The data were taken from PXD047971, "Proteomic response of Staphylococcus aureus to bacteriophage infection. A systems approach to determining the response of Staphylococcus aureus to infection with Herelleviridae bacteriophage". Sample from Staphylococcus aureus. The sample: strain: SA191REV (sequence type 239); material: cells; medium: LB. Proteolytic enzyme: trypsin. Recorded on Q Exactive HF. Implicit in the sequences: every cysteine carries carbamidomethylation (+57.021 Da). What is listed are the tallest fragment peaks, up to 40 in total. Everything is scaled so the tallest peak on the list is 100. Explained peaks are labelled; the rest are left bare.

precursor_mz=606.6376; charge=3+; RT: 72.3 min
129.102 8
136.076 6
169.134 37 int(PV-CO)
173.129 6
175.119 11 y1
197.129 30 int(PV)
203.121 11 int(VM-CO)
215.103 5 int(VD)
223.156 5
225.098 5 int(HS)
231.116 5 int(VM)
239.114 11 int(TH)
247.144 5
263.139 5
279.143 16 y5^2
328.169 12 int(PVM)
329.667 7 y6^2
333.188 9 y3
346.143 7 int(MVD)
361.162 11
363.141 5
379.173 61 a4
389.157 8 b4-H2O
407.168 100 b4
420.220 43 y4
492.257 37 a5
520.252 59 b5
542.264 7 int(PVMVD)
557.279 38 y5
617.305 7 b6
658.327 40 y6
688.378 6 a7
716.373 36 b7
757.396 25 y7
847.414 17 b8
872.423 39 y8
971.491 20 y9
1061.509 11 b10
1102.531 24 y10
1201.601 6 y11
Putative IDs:
#1 (pyro)-QGTHLPVMVDVTHSTGR (confidence 99%)
Modifications: cyclisation to pyroglutamate on the N-terminus
Theoretical neutral mass: 1816.8890 Da
Intensity explained: 94%